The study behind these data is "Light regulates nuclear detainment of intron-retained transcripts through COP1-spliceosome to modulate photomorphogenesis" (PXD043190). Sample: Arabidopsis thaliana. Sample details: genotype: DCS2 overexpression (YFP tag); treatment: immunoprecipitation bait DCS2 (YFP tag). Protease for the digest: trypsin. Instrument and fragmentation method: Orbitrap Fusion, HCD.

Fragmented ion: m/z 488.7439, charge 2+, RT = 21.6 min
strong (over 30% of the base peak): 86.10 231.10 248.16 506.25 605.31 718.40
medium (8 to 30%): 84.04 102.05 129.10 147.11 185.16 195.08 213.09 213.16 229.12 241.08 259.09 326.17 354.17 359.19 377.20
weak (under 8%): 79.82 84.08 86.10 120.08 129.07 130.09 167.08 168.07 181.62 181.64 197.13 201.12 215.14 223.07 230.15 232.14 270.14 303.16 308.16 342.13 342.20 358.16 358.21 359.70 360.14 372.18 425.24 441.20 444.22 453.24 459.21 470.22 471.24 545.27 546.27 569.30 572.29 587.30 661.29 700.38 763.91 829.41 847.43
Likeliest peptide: EEIVEETK
Reliability: 99%
Modified residues: none
Chemical formula: C41H69N9O18
Theoretical neutral mass: 975.4761 Da
Error: -2.9 ppm
Intensity explained: 86%
Precursor neutral mass: 975.473 Da
Order not fixed by the main ion series: none
Explained peaks: [(84.04, "immonium E-H2O"), (84.08, "immonium K-NH3"), (86.10, "immonium L/I"), (102.05, "a1"), (129.10, "y1-H2O"), (130.09, "y1-NH3"), (147.11, "y1"), (185.16, "internal IV-CO"), (201.12, "internal VE-CO"), (213.16, "internal IV"), (229.12, "internal VE"), (230.15, "y2-H2O"), (231.10, "a2"), (241.08, "b2-H2O"), (248.16, "y2"), (259.09, "b2"), (303.16, "y5^2"), (342.13, "internal EET-H2O"), (342.20, "internal EIV"), (354.17, "b3-H2O"), (358.16, "internal VEE"), (359.19, "y3-H2O"), (359.70, "y6^2"), (360.14, "internal EET"), (372.18, "b3"), (377.20, "y3"), (453.24, "b4-H2O"), (459.21, "internal VEET"), (471.24, "b4"), (506.25, "y4"), (587.30, "y5-H2O"), (605.31, "y5"), (700.38, "y6-H2O"), (718.40, "y6"), (847.43, "y7")]